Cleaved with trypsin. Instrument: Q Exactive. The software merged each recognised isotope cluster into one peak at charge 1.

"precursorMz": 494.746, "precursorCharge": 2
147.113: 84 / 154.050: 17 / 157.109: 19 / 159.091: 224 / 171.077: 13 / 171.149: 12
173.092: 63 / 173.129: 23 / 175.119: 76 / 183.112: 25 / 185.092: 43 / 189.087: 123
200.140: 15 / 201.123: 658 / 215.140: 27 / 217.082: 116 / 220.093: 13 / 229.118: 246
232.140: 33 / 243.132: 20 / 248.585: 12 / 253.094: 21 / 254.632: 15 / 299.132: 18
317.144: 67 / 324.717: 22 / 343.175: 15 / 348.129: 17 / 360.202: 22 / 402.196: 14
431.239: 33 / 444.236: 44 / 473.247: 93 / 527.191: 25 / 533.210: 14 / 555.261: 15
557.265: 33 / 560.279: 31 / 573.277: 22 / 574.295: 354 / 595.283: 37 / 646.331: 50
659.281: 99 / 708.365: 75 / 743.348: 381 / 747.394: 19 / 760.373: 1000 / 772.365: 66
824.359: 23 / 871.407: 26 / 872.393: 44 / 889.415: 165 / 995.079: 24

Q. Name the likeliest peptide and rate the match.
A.
  VEWTRPSN - 99%

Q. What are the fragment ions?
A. 159.091 immonium W; 185.092 internal-PS; 201.123 a2+; 220.093 y2+; 229.118 b2+; 299.132 y3-H2O+; 317.144 y3+; 444.236 internal-WTR; 473.247 y4+; 557.265 y5-NH3+; 573.277 internal-EWTR; 574.295 y5+; 743.348 y6-NH3+; 760.373 y6+; 871.407 y7-H2O+; 872.393 y7-NH3+; 889.415 y7+

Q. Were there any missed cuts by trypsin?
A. No missed cleavages.

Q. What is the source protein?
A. Eukaryotic translation initiation factor 3 subunit G (eif-3.G, Q19706), residues 255 to 262.

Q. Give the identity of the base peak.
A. Ion y6+ is the peak at m/z 760.373: the last 6 residues (WTRPSN), charge 1+.

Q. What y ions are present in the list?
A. y2, y3, y4, y5, y6 and y7.